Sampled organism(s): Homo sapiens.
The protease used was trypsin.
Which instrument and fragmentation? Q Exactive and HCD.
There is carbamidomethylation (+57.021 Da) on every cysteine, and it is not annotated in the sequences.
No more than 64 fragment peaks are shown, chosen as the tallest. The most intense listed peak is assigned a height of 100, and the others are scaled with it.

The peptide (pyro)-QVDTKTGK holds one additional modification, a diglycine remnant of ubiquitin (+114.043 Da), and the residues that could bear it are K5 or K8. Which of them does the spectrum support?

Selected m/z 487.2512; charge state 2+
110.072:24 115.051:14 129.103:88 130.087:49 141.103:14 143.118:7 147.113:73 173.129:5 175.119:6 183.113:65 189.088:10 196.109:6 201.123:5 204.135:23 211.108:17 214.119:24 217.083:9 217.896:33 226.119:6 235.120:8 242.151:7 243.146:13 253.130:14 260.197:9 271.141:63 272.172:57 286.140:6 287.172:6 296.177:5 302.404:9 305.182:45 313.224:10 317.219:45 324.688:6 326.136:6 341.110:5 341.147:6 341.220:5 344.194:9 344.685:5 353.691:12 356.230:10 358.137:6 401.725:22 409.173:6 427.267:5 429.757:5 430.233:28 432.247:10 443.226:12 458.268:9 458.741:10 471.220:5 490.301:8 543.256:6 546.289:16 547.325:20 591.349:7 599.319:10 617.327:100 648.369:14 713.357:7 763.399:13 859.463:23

ion(s): y1 at 147.113, y2 at 204.135 and y3 at 305.182 | fits: K5 | does not fit: K8. Site assignment: K5 ((pyro)-QVDTK(gg)TGK).

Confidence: high
Fragment annotation: y1-H2O (129.103), y1-NH3 (130.087), y1 (147.113), a2 (183.113), y2 (204.135), b2 (211.108), y3-H2O (287.172), y3 (305.182), y5++ (324.688), b3 (326.136), b4-H2O (409.173), y4 (547.325), y5 (648.369), y6 (763.399)